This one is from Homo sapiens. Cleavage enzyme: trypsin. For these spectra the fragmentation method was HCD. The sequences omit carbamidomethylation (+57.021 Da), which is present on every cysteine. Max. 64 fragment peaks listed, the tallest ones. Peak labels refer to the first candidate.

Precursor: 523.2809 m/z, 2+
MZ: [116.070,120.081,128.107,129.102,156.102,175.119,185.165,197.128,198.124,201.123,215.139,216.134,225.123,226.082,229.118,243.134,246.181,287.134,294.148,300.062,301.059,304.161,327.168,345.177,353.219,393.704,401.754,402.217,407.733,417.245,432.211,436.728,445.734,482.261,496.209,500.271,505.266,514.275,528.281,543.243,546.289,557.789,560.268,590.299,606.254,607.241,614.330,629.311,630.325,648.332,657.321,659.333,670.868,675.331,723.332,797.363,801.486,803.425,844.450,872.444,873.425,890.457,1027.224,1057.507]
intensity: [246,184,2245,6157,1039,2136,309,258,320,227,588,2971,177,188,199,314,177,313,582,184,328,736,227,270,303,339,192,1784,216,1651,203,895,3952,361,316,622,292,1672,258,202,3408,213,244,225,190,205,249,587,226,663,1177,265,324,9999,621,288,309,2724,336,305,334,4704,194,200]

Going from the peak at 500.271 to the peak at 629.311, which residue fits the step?
Measured gap 129.040 versus residue mass 129.043: a match to glutamate (E).

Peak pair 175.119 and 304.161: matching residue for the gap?
The two peaks differ by 129.042; this matches glutamate (E), residue mass 129.043.

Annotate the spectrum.
y1 +R at 175.119; y2 +E at 304.161; y3 +I at 417.245; y4 +E at 546.289; y5 +E at 675.331; y6 +K at 803.425; y6 2+ at 402.217; y7 +S at 890.457; y7 2+ at 445.734; b1 +[+42.0106]-L at 156.102; b2 +S at 243.134; b4 +KE at 500.271; b5 +E at 629.311; y2-NH3 at 287.134; y4-H2O at 528.281; y5-H2O at 657.321; y6-NH3 2+ at 393.704; y7-H2O at 872.444; y7-NH3 at 873.425; y7-H2O 2+ at 436.728; b2-H2O at 225.123; b3-H2O at 353.219; b4-H2O at 482.261; a1 at 128.107; a2 at 215.139; prec-H2O 2+ at 514.275; int(SK-H2O) at 198.124; int(SK) at 216.134; int(SKE-H2O) at 327.168; int(SKE) at 345.177

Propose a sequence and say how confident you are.
[+42.0106]-LSKEEIER
Est. probability: 0.99

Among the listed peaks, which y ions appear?
y1, y2, y3, y4, y5, y6 and y7.

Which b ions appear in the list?
b1, b2, b4 and b5.

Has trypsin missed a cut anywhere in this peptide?
The peptide has 1, after K3.